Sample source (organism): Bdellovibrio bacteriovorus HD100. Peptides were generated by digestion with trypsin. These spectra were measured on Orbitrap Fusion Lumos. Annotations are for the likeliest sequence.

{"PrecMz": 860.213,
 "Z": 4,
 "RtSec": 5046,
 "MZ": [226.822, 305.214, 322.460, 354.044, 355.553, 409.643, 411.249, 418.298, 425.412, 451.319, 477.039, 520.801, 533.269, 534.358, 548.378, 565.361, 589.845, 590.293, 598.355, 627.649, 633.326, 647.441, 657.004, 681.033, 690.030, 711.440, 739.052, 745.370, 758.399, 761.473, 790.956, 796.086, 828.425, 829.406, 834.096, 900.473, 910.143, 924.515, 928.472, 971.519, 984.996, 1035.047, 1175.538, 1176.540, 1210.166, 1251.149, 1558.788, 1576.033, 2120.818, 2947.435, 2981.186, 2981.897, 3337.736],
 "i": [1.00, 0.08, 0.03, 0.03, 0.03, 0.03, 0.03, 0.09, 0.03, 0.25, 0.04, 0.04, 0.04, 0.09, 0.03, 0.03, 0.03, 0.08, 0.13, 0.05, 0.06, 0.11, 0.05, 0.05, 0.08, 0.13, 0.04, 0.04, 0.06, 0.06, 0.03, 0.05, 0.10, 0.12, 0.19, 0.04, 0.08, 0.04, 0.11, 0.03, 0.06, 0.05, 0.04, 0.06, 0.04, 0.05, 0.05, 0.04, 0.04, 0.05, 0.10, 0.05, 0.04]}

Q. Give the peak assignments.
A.
- 451.319: y1
- 598.355: y2
- 711.440: y3
- 829.406: b4
- 928.472: b5
- 533.269: b6^2+
- 590.293: b7^2+
- 633.326: b11^3+
- 984.996: b12^2+
- 657.004: b12^3+
- 690.030: b13^3+
- 739.052: b14^3+
- 834.096: b17^3+
- 534.358: y2-CH4SO
- 647.441: y3-CH4SO
- 900.473: a5
- 305.214: intact tag

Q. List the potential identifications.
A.
1) (+304.21)-FFDDVHNNGK(+304.21)DAVFGLDVQLM(+15.99)K(+304.21)	high, 99%

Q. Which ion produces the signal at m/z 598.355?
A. The annotation at m/z 598.355 is y2, which stands for the last 2 residues (MK), charge 1+.

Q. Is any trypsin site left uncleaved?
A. The number of missed sites is 1: after K10.

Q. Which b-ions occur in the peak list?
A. b4, b5, b6, b7, b11, b12, b13, b14 and b17.